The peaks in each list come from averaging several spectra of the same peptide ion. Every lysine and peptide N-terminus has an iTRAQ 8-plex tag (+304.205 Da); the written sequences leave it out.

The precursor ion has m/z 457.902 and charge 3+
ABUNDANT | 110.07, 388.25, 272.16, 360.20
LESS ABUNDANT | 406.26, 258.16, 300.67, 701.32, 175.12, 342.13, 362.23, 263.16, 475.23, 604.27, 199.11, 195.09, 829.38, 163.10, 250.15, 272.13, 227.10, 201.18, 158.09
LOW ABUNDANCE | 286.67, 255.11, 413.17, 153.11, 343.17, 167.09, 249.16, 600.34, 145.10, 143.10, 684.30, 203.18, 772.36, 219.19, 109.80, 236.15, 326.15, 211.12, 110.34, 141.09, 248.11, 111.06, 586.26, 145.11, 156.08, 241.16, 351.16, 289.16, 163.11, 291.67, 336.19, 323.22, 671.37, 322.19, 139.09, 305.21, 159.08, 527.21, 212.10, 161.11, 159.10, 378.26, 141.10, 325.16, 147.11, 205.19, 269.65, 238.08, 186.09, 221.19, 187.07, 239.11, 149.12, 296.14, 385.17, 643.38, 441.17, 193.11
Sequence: THGAPEDANR
ID confidence: almost certain, 99%
Elemental formula: C49[13C]7H90N19[15N]O20
Cleavages seen: 9 of 9
Protein's organism: Arabidopsis thaliana
Residues whose order the peaks leave open: none
Explained peaks: immonium H (110.07) | y1-NH3 (158.09) | internal DA-CO (159.08) | internal HG-CO (167.09) | y1 (175.12) | internal AN (186.09) | internal DA (187.07) | internal HG (195.09) | internal PE-CO (199.11) | internal PE (227.10) | b2-H2O²⁺ (263.16) | y2-NH3 (272.13) | b2²⁺ (272.16) | y2 (289.16) | b3-H2O²⁺ (291.67) | b3²⁺ (300.67) | whole tag (305.21) | b4²⁺ (336.19) | internal PED (342.13) | y3-NH3 (343.17) | y6²⁺ (351.16) | y3 (360.20) | a1 (378.26) | b1 (406.26) | internal APED (413.17) | y4 (475.23) | internal PEDAN (527.21) | y5-H2O (586.26) | b3 (600.34) | y5 (604.27) | a4 (643.38) | b4 (671.37) | y6-NH3 (684.30) | y6 (701.32) | y7 (772.36) | y8 (829.38)

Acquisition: Source species: Arabidopsis thaliana. The fragmentation method was HCD.